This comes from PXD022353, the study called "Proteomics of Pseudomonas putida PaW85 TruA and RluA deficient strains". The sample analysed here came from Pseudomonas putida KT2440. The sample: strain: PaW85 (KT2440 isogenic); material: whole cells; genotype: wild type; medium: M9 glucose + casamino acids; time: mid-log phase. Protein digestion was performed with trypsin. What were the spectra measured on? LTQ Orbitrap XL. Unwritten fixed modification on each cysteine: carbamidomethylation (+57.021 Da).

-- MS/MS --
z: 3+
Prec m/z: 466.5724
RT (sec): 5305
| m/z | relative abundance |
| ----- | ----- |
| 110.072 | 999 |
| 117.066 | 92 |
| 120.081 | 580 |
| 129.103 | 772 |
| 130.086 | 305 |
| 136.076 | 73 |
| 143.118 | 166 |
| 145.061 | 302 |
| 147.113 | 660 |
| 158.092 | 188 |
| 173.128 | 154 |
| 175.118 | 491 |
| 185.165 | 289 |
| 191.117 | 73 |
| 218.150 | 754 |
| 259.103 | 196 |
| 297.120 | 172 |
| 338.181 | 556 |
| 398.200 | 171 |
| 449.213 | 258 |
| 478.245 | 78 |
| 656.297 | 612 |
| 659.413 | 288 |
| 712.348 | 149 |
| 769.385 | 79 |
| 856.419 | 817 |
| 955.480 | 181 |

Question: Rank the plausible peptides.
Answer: SGNALVSLGEHDAK
Confidence: 0.99

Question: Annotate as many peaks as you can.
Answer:
- imm H, 110.072
- a2, 117.066
- y1-18, 129.103
- y1-17, 130.086
- b2, 145.061
- y1, 147.113
- y2, 218.150
- b3, 259.103
- y9(2+), 478.245
- y6, 656.297
- y7, 769.385
- y8, 856.419
- y9, 955.480

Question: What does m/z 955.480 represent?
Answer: Assignment for m/z 955.480: y9, i.e. the last 9 residues (VSLGEHDAK), charge 1+.

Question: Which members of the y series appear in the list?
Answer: y1, y2, y6, y7, y8 and y9.

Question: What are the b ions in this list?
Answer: b2 and b3.